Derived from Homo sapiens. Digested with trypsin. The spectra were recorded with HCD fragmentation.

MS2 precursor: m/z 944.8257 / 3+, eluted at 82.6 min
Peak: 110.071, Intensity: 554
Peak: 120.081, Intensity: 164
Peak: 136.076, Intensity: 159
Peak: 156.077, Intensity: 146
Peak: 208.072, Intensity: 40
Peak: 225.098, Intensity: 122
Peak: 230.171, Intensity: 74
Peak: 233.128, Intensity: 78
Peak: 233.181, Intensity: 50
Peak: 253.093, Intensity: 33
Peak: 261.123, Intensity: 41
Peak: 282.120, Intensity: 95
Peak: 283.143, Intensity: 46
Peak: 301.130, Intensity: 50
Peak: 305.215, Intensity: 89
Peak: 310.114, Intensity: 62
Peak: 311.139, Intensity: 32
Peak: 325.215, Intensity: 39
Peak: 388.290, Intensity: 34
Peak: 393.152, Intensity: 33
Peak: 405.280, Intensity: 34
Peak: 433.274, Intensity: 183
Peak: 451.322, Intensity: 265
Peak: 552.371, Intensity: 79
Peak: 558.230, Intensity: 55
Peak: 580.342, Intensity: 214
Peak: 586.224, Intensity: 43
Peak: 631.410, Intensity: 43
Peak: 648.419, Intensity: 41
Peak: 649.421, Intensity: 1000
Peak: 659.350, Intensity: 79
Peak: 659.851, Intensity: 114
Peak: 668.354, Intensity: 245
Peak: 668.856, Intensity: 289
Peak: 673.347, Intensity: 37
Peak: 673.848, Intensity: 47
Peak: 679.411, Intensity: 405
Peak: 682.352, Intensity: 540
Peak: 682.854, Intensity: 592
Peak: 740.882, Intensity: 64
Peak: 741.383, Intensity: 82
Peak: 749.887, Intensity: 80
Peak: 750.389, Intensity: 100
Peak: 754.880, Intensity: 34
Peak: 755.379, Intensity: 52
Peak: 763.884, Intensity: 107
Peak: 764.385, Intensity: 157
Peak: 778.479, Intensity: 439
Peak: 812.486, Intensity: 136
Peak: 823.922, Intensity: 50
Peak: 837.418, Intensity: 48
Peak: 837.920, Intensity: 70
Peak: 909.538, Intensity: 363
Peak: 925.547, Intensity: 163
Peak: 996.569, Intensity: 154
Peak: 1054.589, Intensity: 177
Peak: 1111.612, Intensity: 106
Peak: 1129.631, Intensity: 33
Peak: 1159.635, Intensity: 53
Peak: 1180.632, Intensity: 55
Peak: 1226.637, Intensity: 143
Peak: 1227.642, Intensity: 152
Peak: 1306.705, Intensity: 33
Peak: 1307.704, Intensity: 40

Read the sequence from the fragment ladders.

The precursor m/z of 944.8257 at charge 3+ translates to a neutral mass of 2831.455 Da.

y fragments, read from the C-terminus, starting with one water and one proton (19.018):
y1 451.322: +432.304 = K(+304.21)
y2 552.371: +101.049 = T
y3 649.421: +97.050 = P
y4 812.486: +163.065 = Y
y5 909.538: +97.052 = P
y6 996.569: +87.031 = S
y7 1159.635: +163.066 = Y
y8 1306.705: +147.070 = F
Taking the last y ion from MH+ leaves 1525.76 = an unassigned stretch

The b series is read from the N-terminus and starts from a proton (1.007):
b1 433.274: +432.267 = Q with the terminal +304.21
b2 580.342: +147.068 = F
b3 679.411: +99.069 = V
b4 778.479: +99.068 = V
b5 925.547: +147.068 = F
b6 1054.589: +129.042 = E
b7 1111.612: +57.023 = G
b8 1226.637: +115.025 = possibly D

The complement of y 1306.705 lies 300.13 from b 1226.637: possibly H + Y, or N + W

Combined: [TMTpro]-QFVVFEG[gap 115.025][gap 300.13]FYSPYPTK[TMTpro]. These steps give only the mass of each gap.

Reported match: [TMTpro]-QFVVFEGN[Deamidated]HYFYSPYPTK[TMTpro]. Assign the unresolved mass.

Gap 115.025 -> N[Deamidated] (115.027)
Gap 300.13 -> HY (300.122)
Its calculated mass is 2831.446 Da, and the precursor gives 2831.455.

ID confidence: near certain, 99%
Fragment matches:
110.071  immonium H
120.081  immonium F
136.076  immonium Y
225.098  int(N[Deamidated]H-CO)
233.128  int(PY-CO)
253.093  int(N[Deamidated]H)
261.123  int(PY)
283.143  int(YF-CO)
301.130  int(HY)
305.215  whole tag
310.114  int(GN[Deamidated]H)
311.139  int(YF)
325.215  y3 2+
405.280  a1
433.274  b1
451.322  y1
552.371  y2
580.342  b2
631.410  y3-H2O
649.421  y3
673.347  b9-H2O 2+
673.848  b9-H2O 2+ isotope
679.411  b3
682.352  b9 2+
682.854  b9 2+ isotope
754.880  b10-H2O 2+
755.379  b10-H2O 2+ isotope
763.884  b10 2+
764.385  b10 2+ isotope
778.479  b4
812.486  y4
837.418  b11 2+
837.920  b11 2+ isotope
909.538  y5
925.547  b5
996.569  y6
1054.589  b6
1111.612  b7
1159.635  y7
1226.637  b8
1227.642  b8 isotope
1306.705  y8
1307.704  y8 isotope